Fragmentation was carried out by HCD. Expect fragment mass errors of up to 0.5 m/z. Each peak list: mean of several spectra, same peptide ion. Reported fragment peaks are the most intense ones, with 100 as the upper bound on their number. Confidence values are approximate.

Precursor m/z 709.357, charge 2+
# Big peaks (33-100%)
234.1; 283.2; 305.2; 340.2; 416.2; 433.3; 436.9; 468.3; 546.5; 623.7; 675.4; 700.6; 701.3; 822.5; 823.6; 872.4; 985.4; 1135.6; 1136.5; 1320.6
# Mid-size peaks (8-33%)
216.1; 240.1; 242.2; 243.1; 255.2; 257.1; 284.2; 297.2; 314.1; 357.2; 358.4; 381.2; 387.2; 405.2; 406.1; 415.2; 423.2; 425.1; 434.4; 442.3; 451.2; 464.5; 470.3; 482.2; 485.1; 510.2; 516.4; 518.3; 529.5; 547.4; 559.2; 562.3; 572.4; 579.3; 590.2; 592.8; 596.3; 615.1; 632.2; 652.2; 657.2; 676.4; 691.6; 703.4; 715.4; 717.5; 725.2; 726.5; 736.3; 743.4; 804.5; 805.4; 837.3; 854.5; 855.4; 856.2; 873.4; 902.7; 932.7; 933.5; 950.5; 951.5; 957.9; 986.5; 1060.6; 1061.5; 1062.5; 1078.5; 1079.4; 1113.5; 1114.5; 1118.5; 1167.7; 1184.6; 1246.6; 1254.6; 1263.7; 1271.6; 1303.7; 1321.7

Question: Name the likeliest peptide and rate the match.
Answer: PGQGQQFEIQASK (almost certain, 99%)

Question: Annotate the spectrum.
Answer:
  234.1 y2
  305.2 y3
  433.3 y4
  546.5 y5
  675.4 y6
  822.5 y7
  950.5 y8
  1078.5 y9
  1135.6 y10
  1263.7 y11
  1320.6 y12
  283.2 b3
  340.2 b4
  468.3 b5
  596.3 b6
  743.4 b7
  872.4 b8
  985.4 b9
  1113.5 b10
  1184.6 b11
  1271.6 b12
  216.1 y2-H2O
  415.2 y4-H2O
  416.2 y4-NH3
  805.4 y7-NH3
  933.5 y8-NH3
  1060.6 y9-H2O
  1118.5 y10-NH3
  1246.6 y11-NH3
  1303.7 y12-NH3
  451.2 b5-NH3
  579.3 b6-NH3
  854.5 b8-H2O
  855.4 b8-NH3
  1254.6 b12-NH3
  255.2 a3
  700.6 parent-H2O^2+
  434.4 y4 isotope
  547.4 y5 isotope
  676.4 y6 isotope
  823.6 y7 isotope
  873.4 b8 isotope
  986.5 b9 isotope
  1079.4 y9 isotope
  1114.5 b10 isotope
  1136.5 y10 isotope
  1321.7 y12 isotope

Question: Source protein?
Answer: Asparagine--tRNA ligase (asnS, P0A8M0), residues 84 to 96.

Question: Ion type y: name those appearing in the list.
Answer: y2, y3, y4, y5, y6, y7, y8, y9, y10, y11 and y12.

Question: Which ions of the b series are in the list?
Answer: b3, b4, b5, b6, b7, b8, b9, b10, b11 and b12.

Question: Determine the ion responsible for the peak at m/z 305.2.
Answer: That peak, m/z 305.2, is y3: the last 3 residues (ASK), charge 1+.